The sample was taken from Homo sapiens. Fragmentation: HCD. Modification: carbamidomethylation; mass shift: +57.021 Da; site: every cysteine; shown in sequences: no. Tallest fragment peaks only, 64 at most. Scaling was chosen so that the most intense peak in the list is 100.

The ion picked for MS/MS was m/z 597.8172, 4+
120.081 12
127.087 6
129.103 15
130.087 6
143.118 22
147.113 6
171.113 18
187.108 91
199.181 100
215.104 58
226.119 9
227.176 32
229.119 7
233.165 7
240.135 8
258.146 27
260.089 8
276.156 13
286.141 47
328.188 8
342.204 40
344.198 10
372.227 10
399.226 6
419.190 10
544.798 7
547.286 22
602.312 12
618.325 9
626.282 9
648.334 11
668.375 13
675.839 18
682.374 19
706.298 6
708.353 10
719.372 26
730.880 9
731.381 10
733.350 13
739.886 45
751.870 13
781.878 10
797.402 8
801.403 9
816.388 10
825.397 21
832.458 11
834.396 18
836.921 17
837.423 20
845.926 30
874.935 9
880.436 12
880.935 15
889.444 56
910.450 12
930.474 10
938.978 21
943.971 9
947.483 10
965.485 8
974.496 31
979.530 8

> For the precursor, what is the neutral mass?
Neutral mass = 4 × (m/z − 1.00728) = 2387.240 Da.

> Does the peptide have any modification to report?
None.

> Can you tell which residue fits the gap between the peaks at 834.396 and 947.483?
The gap amounts to 113.087; the matching residue is leucine or isoleucine (L/I) at residue mass 113.084.

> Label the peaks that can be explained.
120.08 (F immonium) | 129.10 (y1-H2O) | 130.09 (y1-NH3) | 143.12 (int VA-CO) | 147.11 (y1) | 171.11 (int VA) | 187.11 (int VS) | 199.18 (a2) | 215.10 (int DV) | 227.18 (b2) | 229.12 (int LD) | 258.15 (y2-H2O) | 276.16 (y2) | 286.14 (int DVA) | 328.19 (int LDV) | 342.20 (b3) | 399.23 (int LDVA) | 547.29 (y4) | 682.37 (y11²⁺) | 730.88 (y12-H2O²⁺) | 731.38 (y12-H2O²⁺ M+1) | 733.35 (y6) | 739.89 (y12²⁺) | 797.40 (y13²⁺) | 816.39 (y7-H2O) | 834.40 (y7) | 836.92 (y14-H2O²⁺) | 837.42 (y14-H2O²⁺ M+1) | 845.93 (y14²⁺) | 880.44 (y15-H2O²⁺) | 880.94 (y15-NH3²⁺) | 889.44 (y15²⁺) | 938.98 (y16²⁺) | 947.48 (y8) | 965.49 (y17-H2O²⁺) | 974.50 (y17²⁺)

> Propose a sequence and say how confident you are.
- LLDVAVSPDDRFILTADRDEK (confidence 99%)

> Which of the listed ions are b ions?
b2 and b3.